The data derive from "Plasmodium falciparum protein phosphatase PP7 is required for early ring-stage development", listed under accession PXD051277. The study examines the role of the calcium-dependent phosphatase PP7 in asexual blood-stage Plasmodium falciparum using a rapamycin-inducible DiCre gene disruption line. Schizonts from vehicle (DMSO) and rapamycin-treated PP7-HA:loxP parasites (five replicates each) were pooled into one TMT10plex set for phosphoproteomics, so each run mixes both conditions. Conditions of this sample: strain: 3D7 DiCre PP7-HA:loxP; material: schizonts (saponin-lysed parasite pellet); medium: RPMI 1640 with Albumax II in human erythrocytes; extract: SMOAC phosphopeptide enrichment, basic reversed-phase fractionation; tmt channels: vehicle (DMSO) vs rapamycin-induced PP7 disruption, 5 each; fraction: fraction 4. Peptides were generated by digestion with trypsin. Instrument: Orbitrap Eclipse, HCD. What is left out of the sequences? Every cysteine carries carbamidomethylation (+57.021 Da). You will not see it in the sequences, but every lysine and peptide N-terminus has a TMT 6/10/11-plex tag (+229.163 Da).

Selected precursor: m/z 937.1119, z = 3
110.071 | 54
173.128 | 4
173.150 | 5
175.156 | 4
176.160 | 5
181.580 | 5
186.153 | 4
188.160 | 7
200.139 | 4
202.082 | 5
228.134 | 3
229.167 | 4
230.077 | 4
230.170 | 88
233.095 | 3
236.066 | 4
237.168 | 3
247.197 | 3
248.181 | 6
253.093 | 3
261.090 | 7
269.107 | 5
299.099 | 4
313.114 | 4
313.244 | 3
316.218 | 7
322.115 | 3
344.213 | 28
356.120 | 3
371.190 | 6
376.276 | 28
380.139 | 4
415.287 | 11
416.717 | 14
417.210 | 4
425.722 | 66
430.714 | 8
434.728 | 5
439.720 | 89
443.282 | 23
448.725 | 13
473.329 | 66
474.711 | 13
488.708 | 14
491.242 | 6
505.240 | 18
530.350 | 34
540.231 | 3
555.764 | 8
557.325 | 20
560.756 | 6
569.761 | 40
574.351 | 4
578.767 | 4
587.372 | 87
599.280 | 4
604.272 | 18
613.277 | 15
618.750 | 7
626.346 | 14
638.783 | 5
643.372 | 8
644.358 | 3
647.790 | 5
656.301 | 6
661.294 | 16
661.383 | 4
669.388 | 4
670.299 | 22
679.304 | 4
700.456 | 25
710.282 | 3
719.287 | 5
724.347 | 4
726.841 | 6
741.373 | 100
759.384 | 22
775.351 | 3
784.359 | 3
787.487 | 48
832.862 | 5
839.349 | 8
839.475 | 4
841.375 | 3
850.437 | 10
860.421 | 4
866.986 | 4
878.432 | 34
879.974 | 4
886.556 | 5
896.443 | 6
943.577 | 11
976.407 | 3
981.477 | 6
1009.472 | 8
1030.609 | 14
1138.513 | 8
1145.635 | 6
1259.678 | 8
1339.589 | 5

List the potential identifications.
NVNS(+79.97)DHMESNINDSGVSLGGPK - 0.99

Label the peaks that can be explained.
110.071: H immonium; 200.139: NI-CO internal; 202.082: SN internal; 228.134: NI internal; 230.077: ND internal; 230.170: tag ion; 233.095: ME-CO internal; 237.168: y2²⁺; 253.093: DH internal; 261.090: ME internal; 269.107: HM internal; 316.218: a1; 344.213: b1; 376.276: y1; 415.287: a2; 439.720: b6-H3PO4²⁺; 443.282: b2; 473.329: y2; 488.708: b6²⁺; 505.240: b7-H3PO4²⁺; 530.350: y3; 557.325: b3; 569.761: b8-H3PO4²⁺; 587.372: y4; 613.277: b9-H3PO4²⁺; 618.750: b8²⁺; 626.346: b4-H3PO4; 670.299: b10-H3PO4²⁺; 700.456: y5; 710.282: b10-H2O²⁺; 719.287: b10²⁺; 726.841: b11-H3PO4²⁺; 741.373: b5-H3PO4; 787.487: y6; 839.349: b5; 841.375: b13-H3PO4²⁺; 878.432: b6-H3PO4; 886.556: y7; 943.577: y8; 976.407: b6; 1009.472: b7-H3PO4; 1030.609: y9; 1138.513: b8-H3PO4; 1145.635: y10; 1259.678: y11; 1339.589: b10-H3PO4

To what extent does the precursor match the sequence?
Theoretical m/z = 937.1125, thus error = -0.6 ppm.

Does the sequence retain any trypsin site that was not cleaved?
Count: 0.

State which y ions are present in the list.
y1, y2, y3, y4, y5, y6, y7, y8, y9, y10 and y11.